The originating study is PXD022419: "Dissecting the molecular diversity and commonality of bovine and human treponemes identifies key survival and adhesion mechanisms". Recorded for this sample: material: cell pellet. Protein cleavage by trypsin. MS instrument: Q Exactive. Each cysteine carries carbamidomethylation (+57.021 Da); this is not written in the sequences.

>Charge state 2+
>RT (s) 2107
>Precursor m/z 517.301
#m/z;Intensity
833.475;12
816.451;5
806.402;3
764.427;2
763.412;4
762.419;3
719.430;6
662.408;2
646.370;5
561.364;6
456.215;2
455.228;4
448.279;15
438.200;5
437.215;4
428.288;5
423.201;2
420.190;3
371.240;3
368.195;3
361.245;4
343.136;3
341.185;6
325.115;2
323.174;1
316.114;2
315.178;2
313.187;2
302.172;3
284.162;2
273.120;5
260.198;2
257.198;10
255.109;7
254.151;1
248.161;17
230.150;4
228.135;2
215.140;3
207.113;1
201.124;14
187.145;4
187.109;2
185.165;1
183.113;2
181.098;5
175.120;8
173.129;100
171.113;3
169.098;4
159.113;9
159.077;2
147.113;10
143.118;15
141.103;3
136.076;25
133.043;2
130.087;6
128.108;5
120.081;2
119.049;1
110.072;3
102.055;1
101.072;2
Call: SLNGTISITK (99%)
Theoretical neutral mass: 1032.5815 Da; Intensity explained: 59%; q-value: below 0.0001; Protein: Uncharacterized protein (HMPREF9195_00692, A0AA87TGZ4); Residues whose order the peaks leave open: S1-L2
Fragment ions:
147.113  y1
248.161  y2
361.245  y3
448.279  y4
561.364  y5
662.408  y6
719.430  y7
833.475  y8
201.124  b2
130.087  y1-NH3
230.150  y2-H2O
816.451  y8-NH3
183.113  b2-H2O
455.228  b5-H2O
456.215  b5-NH3
173.129  a2
159.077  int. GT
187.145  int. TI-CO
215.140  int. TI
228.135  int. LN
255.109  int. NGT-H2O
273.120  int. NGT
284.162  int. TIS-H2O
302.172  int. TIS